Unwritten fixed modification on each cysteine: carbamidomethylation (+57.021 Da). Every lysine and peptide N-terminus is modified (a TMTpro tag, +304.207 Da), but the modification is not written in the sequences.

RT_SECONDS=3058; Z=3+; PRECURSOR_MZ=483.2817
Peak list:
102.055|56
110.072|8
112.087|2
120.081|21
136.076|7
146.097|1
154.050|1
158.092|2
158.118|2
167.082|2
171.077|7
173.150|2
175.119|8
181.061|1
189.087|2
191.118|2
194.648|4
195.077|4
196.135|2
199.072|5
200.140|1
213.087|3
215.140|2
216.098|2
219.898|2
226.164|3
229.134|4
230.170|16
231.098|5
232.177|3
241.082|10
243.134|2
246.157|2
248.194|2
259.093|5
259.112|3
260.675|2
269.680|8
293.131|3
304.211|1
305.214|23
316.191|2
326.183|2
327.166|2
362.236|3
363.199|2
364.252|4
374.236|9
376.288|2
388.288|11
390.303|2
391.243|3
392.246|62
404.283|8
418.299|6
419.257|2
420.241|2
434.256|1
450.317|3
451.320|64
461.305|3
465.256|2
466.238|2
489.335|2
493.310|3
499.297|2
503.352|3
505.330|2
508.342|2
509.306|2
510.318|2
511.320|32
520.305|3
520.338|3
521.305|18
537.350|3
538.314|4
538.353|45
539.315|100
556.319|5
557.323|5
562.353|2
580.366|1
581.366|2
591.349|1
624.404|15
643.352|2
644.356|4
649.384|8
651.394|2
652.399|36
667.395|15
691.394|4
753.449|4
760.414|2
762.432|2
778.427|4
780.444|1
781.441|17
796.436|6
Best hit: SFIEESK 0.98
Modifications: only the fixed ones
Monoisotopic mass: 1446.8215 Da
Error: +1.2 ppm
Bonds covered: 6 of 6
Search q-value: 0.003
Precursor neutral mass: 1446.823 Da
Residues the ladder does not order: none
Fragment assignments:
102.055,immonium E
120.081,immonium F
215.140,internal IE-CO
226.164,y1++
231.098,internal EE-CO
241.082,internal EE-H2O
243.134,internal IE
259.093,internal EE
260.675,y2-H2O++
269.680,y2++
305.214,tag ion
364.252,a1
392.246,b1
451.320,y1
511.320,a2
520.338,y2-H2O
521.305,b2-H2O
538.353,y2
539.315,b2
624.404,a3
649.384,y3-H2O
652.399,b3
667.395,y3
753.449,a4
778.427,y4-H2O
781.441,b4
796.436,y4

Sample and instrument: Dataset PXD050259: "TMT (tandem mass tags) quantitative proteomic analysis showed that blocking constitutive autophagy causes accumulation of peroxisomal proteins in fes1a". Material from Arabidopsis thaliana was analysed. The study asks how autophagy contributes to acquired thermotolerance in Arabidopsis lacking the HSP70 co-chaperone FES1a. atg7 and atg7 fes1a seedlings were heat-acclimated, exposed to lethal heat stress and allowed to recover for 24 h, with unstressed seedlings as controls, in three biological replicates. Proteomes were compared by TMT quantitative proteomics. Recorded for this sample: material: seedlings; medium: MS solid medium. The peptides result from digestion with trypsin. Acquired on Q Exactive HF with HCD.